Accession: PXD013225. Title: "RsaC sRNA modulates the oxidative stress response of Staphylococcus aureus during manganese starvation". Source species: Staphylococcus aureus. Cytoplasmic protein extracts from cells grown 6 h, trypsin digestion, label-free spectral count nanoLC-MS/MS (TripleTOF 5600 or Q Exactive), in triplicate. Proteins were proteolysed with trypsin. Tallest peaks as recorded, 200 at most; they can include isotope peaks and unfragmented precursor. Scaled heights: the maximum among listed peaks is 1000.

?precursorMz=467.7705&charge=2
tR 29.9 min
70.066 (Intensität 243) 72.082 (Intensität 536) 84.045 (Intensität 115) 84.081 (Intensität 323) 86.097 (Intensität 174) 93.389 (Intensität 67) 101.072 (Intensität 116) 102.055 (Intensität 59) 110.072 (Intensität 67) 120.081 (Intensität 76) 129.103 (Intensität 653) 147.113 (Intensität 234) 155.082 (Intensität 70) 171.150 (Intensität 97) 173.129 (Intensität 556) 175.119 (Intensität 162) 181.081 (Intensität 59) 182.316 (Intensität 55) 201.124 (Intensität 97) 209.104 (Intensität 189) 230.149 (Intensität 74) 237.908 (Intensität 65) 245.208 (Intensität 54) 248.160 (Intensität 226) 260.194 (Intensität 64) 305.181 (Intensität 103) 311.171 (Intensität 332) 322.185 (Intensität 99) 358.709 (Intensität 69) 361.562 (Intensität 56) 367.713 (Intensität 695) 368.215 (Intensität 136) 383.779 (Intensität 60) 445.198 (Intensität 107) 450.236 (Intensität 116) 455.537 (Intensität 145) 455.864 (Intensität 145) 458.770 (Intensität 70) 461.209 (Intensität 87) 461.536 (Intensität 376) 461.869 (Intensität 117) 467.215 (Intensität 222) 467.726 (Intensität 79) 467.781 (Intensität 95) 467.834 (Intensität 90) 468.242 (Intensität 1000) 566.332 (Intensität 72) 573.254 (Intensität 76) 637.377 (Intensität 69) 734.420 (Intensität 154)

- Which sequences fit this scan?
  * TVPAGKYAK	fairly high

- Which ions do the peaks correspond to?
  367.713 (y7++); 129.103 (y1-H2O+); 173.129 (a2+); 72.082 (immonium V); 84.081 (immonium K-NH3); 70.066 (immonium P); 147.113 (y1+); 734.420 (y7+); 368.215 (y7++ isotope); 201.124 (b2+); 566.332 (y5+); 458.770 (prec-H2O++); 637.377 (y6+)

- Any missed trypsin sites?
  1, C-terminal to K6.

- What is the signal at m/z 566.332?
  The peak at m/z 566.332 belongs to y5+, i.e. the last 5 residues (GKYAK), charge 1+.